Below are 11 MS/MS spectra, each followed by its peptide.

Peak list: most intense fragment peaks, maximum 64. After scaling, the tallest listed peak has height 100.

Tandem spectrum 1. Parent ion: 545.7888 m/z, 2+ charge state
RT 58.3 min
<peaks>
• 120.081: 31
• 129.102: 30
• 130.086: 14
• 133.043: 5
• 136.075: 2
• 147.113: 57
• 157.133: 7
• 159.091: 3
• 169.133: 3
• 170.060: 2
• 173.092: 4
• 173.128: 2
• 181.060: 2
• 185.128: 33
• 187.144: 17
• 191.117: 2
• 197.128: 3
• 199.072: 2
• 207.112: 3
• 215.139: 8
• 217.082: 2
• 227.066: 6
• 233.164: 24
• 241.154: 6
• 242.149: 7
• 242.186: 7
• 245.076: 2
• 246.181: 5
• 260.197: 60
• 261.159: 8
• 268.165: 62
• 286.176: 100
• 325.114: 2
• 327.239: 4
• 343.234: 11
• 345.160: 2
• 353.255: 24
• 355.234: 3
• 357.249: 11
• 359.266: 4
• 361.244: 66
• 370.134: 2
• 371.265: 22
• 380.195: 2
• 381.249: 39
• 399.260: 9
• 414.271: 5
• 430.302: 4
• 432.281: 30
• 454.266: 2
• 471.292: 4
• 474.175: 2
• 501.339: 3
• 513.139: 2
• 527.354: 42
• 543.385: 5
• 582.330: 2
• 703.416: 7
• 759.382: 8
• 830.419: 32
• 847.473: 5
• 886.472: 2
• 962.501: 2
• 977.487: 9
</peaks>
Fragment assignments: 120.08 imm(F), 129.10 y_1-H2O, 130.09 y_1-NH3, 133.04 imm(C(cam)), 147.11 y_1, 233.16 a_2, 242.19 y_2-H2O, 260.20 y_2, 261.16 b_2, 357.25 y_3, 380.20 y_6++, 454.27 y_4-NH3, 471.29 y_4, 474.18 internal AC[Carbamidomethyl]QN, 582.33 y_5-NH3, 759.38 y_6, 830.42 y_7, 977.49 y_8
Best candidate: LFAC[Carbamidomethyl]QNPLK, 99%
Precursor error: -1.0 ppm; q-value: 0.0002; Residues the ladder does not order: C4-Q5

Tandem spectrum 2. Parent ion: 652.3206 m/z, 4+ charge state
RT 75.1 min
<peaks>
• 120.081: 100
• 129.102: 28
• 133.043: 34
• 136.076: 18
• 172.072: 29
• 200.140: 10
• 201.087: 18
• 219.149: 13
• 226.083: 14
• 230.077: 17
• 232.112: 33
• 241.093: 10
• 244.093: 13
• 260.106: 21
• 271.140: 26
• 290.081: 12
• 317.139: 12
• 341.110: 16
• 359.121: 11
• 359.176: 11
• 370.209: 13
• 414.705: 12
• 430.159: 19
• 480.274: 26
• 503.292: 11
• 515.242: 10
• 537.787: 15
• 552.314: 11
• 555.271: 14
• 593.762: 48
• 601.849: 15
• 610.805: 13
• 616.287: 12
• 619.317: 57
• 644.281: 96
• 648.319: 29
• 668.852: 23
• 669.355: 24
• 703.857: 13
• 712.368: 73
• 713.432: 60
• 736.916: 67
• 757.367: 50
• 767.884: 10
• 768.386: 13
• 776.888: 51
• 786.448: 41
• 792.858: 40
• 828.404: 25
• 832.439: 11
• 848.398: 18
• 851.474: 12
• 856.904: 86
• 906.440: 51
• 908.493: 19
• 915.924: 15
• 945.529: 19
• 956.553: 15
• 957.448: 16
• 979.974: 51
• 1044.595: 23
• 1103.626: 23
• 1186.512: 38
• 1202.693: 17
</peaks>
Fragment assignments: 120.08 imm(F), 129.10 y_1-H2O, 172.07 b_2, 241.09 b_3-H2O, 271.14 internal VGN, 370.21 internal VGNV, 503.29 y_4, 552.31 y_9++, 601.85 y_10++, 713.43 y_6, 736.92 y_13++, 786.45 y_14++, 956.55 y_8, 1103.63 y_9, 1202.69 y_10
Best candidate: NGSEFEQNEVGNVVFKDPIAREK, 90%
Precursor error: -9.2 ppm; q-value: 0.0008; Residues the ladder does not order: N1-G2, S3-E9, G11-V13, K16-D17, P18-I19, A20-K23

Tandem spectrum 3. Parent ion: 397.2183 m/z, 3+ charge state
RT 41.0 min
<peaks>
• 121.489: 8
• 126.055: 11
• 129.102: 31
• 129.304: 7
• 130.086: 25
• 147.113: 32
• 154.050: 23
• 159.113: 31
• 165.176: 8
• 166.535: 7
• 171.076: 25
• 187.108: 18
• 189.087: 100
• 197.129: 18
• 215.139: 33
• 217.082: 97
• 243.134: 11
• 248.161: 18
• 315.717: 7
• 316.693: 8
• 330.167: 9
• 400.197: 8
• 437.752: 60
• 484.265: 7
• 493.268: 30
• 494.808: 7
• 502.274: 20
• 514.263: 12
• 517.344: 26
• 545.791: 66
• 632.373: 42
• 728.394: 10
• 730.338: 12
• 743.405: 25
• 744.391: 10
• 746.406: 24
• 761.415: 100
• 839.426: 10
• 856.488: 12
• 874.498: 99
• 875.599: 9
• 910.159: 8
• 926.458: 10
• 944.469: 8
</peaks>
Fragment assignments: 129.10 y_1-H2O, 130.09 y_1-NH3, 147.11 y_1, 159.11 a_2, 187.11 b_2, 189.09 internal SE-CO, 197.13 internal LT-H2O, 215.14 internal LT, 217.08 internal SE, 243.13 internal EL, 248.16 y_2, 316.69 y_5++, 330.17 internal SEL, 437.75 y_7++, 493.27 y_8-H2O++, 502.27 y_8++, 514.26 internal LEDR, 517.34 y_4, 545.79 y_9++, 632.37 y_5, 743.41 y_6-H2O, 744.39 y_6-NH3, 761.42 y_6, 856.49 y_7-H2O, 874.50 y_7
Best candidate: VSELEDRLTK, 99%
Precursor error: -1.6 ppm; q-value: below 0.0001; Residues the ladder does not order: R7-L8

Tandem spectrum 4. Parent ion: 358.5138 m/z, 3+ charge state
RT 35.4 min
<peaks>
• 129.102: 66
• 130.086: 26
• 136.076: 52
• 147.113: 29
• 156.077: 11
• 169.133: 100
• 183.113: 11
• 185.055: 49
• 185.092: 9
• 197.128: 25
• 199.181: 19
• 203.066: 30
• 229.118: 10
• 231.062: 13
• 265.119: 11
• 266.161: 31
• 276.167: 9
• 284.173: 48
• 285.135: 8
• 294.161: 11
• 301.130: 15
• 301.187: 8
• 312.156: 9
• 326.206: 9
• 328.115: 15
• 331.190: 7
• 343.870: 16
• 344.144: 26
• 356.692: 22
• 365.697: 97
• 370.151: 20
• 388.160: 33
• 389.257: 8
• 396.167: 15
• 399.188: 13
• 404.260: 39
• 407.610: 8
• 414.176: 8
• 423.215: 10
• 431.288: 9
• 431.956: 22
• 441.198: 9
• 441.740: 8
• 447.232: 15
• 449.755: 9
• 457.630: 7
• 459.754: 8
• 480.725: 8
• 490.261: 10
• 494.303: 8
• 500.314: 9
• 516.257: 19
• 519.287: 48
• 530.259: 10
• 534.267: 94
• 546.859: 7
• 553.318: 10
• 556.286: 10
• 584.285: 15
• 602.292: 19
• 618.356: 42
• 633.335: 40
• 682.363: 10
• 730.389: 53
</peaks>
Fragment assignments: 129.10 y_1-H2O, 130.09 y_1-NH3, 136.08 imm(Y), 147.11 y_1, 229.12 b_2, 266.16 y_2-H2O, 284.17 y_2, 312.16 internal DPV, 328.12 internal DDP, 344.14 b_3, 356.69 y_6-H2O++, 365.70 y_6++, 370.15 internal SYH-H2O, 388.16 internal SYH, 399.19 internal DPVS, 423.22 y_7++, 441.20 b_4, 447.23 y_3, 480.73 y_8++, 516.26 y_4-H2O, 534.27 y_4, 584.29 internal PVSYH, 633.34 y_5, 730.39 y_6
Best candidate: IDDPVSYHK, 99%
Precursor error: +0.6 ppm; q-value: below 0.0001; Residues the ladder does not order: none

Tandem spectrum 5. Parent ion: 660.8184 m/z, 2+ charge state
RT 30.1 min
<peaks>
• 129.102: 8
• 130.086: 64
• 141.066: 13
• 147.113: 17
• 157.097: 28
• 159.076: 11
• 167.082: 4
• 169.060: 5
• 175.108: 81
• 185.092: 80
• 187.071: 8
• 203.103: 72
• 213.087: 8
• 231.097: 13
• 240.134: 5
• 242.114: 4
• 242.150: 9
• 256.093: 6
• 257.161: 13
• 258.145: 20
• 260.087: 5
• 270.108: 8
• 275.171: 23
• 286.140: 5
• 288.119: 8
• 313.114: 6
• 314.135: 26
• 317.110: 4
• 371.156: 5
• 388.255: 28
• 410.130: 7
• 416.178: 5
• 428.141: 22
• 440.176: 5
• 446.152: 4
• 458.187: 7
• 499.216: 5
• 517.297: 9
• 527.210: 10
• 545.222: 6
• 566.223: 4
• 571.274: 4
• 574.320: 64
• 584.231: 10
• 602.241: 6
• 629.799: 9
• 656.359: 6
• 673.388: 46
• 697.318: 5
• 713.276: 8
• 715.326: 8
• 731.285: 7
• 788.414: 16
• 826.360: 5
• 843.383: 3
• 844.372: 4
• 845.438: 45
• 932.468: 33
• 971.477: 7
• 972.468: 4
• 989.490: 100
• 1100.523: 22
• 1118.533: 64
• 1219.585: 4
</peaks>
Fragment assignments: 129.10 y_1-H2O, 130.09 y_1-NH3, 147.11 y_1, 157.10 internal VG, 159.08 internal EG-CO, 169.06 internal EG-H2O, 175.11 a_2, 185.09 b_2-H2O, 187.07 internal EG, 203.10 b_2, 213.09 internal TE-H2O, 231.10 internal TE, 242.15 internal IQ, 257.16 y_2-H2O, 258.15 y_2-NH3, 260.09 internal SGD, 270.11 internal TEG-H2O, 275.17 y_2, 286.14 internal VGE, 288.12 internal TEG, 314.14 b_3-H2O, 317.11 internal GSGD, 371.16 b_4-H2O, 388.26 y_3, 458.19 b_5-H2O, 517.30 y_4, 574.32 y_5, 656.36 y_6-NH3, 673.39 y_6, 788.41 y_7, 845.44 y_8, 932.47 y_9, 971.48 y_10-H2O, 972.47 y_10-NH3, 989.49 y_10, 1100.52 y_11-H2O, 1118.53 y_11, 1219.59 y_12
Best candidate: TTEGSGDVGEIQK, 99%
Precursor error: +1.3 ppm; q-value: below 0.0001; Residues the ladder does not order: none

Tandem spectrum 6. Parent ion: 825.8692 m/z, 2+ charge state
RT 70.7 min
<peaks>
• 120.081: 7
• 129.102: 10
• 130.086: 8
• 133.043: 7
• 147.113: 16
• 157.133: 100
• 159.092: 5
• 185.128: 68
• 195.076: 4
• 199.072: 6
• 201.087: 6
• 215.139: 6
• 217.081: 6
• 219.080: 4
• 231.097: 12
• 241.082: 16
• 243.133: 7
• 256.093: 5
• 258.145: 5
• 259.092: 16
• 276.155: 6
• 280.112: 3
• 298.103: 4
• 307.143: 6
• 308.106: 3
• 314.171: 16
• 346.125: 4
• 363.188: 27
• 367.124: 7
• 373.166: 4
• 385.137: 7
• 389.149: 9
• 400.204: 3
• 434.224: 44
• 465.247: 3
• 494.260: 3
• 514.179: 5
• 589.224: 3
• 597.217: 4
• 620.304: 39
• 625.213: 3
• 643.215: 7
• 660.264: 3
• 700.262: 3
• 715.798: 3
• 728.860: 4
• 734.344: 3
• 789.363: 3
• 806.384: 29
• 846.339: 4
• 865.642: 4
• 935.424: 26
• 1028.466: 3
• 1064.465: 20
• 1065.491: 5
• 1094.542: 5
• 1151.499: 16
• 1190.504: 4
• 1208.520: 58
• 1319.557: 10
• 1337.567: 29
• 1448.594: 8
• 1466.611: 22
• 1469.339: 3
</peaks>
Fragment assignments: 129.10 y_1-H2O, 130.09 y_1-NH3, 147.11 y_1, 157.13 a_2, 159.09 imm(W), 185.13 b_2, 199.07 internal SE-H2O, 215.14 internal LE-CO, 217.08 internal SE, 231.10 internal EE-CO, 241.08 internal EE-H2O, 243.13 internal LE, 258.15 y_2-H2O, 259.09 internal EE, 276.16 y_2, 314.17 b_3, 346.13 internal SEE, 363.19 y_3, 373.17 internal WW, 434.22 y_4, 620.30 y_5, 789.36 y_6-NH3, 806.38 y_6, 935.42 y_7, 1064.47 y_8, 1151.50 y_9, 1190.50 y_10-H2O, 1208.52 y_10, 1319.56 y_11-H2O, 1337.57 y_11, 1448.59 y_12-H2O, 1466.61 y_12
Best candidate: ALEEGSEEWWASEK, 99%
Precursor error: +1.8 ppm; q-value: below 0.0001; Residues the ladder does not order: A1-L2

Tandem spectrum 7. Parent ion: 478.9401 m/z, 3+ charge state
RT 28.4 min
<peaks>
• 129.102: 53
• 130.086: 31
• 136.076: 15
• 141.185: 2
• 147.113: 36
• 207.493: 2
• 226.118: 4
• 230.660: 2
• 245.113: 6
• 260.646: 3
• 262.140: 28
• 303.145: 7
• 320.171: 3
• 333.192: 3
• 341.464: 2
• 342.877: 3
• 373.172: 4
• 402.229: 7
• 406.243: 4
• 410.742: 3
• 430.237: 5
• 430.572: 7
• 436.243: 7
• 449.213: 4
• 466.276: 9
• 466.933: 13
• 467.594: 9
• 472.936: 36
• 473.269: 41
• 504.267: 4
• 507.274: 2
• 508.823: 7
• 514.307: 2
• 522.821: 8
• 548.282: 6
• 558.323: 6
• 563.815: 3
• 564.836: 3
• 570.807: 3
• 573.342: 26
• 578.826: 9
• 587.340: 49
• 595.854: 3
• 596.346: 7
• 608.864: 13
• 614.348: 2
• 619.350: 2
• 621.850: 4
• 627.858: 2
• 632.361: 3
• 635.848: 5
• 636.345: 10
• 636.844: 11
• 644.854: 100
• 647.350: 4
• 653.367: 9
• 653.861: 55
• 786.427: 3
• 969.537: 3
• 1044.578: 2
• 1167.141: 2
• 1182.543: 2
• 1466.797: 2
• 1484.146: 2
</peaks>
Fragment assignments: 129.10 y_1-H2O, 130.09 y_1-NH3, 136.08 imm(Y), 147.11 y_1, 245.11 y_2-NH3, 262.14 y_2, 303.15 b_2-NH3, 320.17 b_2, 373.17 y_3-H2O, 402.23 b_6++, 449.21 b_3, 466.28 b_7++, 472.94 precursor-H2O+++, 473.27 precursor-NH3+++, 504.27 y_4, 514.31 b_8-NH3++, 522.82 b_8++, 548.28 b_4, 558.32 y_9++, 578.83 b_9-NH3++, 587.34 b_9++, 614.35 y_5-H2O, 627.86 y_10-NH3++, 632.36 y_5, 635.85 b_10-H2O++, 636.35 b_10-NH3++, 636.84 b_10-NH3++ 13C, 644.85 b_10++, 647.35 b_5, 786.43 b_6-NH3
Best candidate: YREVVRKLEDK, 99%
Precursor error: -0.4 ppm; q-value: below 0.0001; Residues the ladder does not order: Y1-R2

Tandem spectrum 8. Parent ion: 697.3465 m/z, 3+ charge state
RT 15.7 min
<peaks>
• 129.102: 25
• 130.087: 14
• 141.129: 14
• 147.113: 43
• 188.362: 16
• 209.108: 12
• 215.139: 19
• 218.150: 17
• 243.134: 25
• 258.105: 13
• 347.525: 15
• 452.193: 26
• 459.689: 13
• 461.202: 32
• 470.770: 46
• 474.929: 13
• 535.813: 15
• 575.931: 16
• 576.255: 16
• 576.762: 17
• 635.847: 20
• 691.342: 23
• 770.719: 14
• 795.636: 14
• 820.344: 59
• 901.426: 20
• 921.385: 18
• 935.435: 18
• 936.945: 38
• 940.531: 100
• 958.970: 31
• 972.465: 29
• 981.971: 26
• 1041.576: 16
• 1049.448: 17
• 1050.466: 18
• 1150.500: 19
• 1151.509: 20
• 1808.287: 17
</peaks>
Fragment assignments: 129.10 y_1-H2O, 130.09 y_1-NH3, 147.11 y_1, 218.15 y_2, 452.19 b_9-H2O++, 461.20 b_9++, 470.77 y_9++, 635.85 y_12++, 691.34 precursor-H2O+++, 820.34 b_8, 901.43 b_17++, 921.39 b_9, 936.95 b_18++, 940.53 y_9, 972.47 b_19++, 1041.58 y_10, 1049.45 b_10, 1150.50 b_11, 1151.51 b_11 13C
Best candidate: ASSRSSEDTQTPAQRQAAAK, 90%
Precursor error: +1.4 ppm; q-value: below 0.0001; Residues the ladder does not order: A1-D8, P12-A17

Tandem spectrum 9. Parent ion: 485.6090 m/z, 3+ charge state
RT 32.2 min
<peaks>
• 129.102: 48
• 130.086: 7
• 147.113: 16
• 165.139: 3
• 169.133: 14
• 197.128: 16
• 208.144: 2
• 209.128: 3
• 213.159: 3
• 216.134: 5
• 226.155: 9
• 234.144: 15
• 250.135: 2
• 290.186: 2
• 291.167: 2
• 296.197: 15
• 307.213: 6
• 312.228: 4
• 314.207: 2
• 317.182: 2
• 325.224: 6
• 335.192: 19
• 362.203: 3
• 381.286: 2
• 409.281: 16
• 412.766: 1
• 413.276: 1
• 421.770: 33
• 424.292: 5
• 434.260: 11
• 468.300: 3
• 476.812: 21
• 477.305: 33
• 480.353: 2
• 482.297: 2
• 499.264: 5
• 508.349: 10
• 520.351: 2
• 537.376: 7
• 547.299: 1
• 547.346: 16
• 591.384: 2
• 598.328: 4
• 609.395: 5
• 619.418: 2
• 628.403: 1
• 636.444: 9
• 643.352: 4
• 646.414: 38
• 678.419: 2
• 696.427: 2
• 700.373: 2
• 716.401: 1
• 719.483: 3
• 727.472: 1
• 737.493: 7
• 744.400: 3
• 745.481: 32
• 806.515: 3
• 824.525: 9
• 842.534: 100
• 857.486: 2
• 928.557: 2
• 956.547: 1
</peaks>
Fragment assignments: 129.10 y_1-H2O, 130.09 y_1-NH3, 147.11 y_1, 250.14 y_5++, 291.17 y_3, 362.20 y_4, 499.26 y_5, 547.30 b_10++, 598.33 y_6, 643.35 b_6, 716.40 a_7, 744.40 b_7, 857.49 b_8, 928.56 a_9, 956.55 b_9
Best candidate: TRLASNTLVHASGK, 90%
Precursor error: +3.5 ppm; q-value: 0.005; Residues the ladder does not order: T1-N6, S12-G13

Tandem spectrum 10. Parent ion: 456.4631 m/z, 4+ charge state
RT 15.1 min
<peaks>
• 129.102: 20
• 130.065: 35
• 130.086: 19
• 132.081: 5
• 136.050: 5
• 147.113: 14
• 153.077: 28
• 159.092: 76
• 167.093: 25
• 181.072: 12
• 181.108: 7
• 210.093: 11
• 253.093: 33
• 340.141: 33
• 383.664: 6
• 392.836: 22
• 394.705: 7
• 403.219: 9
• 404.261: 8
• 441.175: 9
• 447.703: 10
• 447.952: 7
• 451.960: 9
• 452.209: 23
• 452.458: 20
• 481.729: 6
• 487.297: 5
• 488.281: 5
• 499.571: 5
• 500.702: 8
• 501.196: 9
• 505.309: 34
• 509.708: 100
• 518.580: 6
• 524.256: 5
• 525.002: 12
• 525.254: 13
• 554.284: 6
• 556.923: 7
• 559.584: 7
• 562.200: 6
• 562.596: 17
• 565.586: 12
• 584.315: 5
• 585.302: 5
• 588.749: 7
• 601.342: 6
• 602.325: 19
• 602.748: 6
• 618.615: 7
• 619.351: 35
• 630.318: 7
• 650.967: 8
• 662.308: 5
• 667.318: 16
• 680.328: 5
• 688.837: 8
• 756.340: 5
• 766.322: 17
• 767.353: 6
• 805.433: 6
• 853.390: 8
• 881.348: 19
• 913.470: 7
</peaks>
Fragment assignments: 129.10 y_1-H2O, 130.09 y_1-NH3, 147.11 y_1, 159.09 imm(W), 253.09 b_2, 340.14 b_9+++, 394.71 y_6-NH3++, 403.22 y_6++, 404.26 y_3, 451.96 precursor-H2O++++, 452.21 precursor-NH3++++, 452.46 precursor-NH3++++ 13C, 487.30 y_4-H2O, 488.28 y_4-NH3, 500.70 b_9-H2O++, 501.20 b_9-NH3++, 505.31 y_4, 509.71 b_9++, 524.26 y_13+++, 559.58 b_14+++, 562.20 b_5, 562.60 y_14+++, 601.34 y_5-H2O, 602.33 y_5-NH3, 602.75 b_10++, 619.35 y_5, 680.33 y_11-NH3++, 688.84 y_11++, 805.43 y_6
Best candidate: HDGHDRQGDWNTRTK, 99%
Precursor error: -1.2 ppm; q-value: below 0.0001; Residues the ladder does not order: G3-H4, R6-D9, R13-T14

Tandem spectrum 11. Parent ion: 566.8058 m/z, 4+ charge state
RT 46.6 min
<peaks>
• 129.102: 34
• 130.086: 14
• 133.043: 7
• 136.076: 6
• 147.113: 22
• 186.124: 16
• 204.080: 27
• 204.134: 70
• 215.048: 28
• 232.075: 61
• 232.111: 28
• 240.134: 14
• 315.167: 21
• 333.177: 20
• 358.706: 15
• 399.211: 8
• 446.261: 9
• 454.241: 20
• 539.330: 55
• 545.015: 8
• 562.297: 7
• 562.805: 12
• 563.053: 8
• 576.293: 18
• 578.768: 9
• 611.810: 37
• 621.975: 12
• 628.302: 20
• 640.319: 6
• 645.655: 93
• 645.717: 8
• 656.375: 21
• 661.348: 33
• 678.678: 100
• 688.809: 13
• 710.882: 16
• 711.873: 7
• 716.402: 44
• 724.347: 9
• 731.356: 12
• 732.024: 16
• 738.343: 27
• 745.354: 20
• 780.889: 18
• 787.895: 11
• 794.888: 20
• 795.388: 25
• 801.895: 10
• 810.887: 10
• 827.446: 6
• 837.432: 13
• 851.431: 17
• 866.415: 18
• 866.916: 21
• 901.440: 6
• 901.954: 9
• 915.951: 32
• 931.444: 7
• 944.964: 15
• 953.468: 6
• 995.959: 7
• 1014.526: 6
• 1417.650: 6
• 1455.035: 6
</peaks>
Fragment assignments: 129.10 y_1-H2O, 130.09 y_1-NH3, 147.11 y_1, 358.71 y_7++, 562.30 precursor-H2O++++, 576.29 b_11++, 611.81 b_12++, 656.38 b_6, 661.35 b_13++, 710.88 b_14++, 711.87 y_14++, 716.40 y_7, 827.45 y_8-NH3, 1014.53 b_10
Best candidate: IRGLTDVSGDHAVVQPGTRSAK, 90%
Precursor error: -4.1 ppm; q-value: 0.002; Residues the ladder does not order: I1-D6, V7-S8, G9-D10, P16-A21

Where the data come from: Source species: Trichoplusia ni. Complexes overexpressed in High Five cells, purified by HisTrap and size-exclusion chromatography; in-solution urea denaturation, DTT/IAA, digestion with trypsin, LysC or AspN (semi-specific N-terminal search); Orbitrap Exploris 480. Conditions of this sample: strain: High Five cells; material: purified recombinant human UBR4/KCMF1/CALM1 complex with copurified insect proteins; extract: HisTrap affinity and size-exclusion purification. Proteolysis: trypsin. Acquisition: HCD on Orbitrap Exploris 480.